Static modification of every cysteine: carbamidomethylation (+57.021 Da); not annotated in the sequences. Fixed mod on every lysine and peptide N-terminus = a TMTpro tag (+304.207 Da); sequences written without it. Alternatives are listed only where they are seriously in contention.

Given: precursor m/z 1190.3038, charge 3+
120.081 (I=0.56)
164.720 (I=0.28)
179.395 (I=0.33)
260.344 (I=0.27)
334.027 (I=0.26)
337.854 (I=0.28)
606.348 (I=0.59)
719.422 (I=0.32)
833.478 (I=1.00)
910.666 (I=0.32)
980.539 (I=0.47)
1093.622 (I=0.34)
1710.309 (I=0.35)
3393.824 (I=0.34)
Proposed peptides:
* SVDLNFLPSVDPETVLQTGHELLSELQQR (0.60)
Assigned peaks:
Imm-F	120.081
b3	606.348
b4	719.422
b5	833.478
b6	980.539
b7	1093.622

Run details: The biological material was derived from Mus musculus. Sample details: material: medial prefrontal cortex. Protease used: trypsin. Acquisition instrument: Orbitrap Fusion Lumos.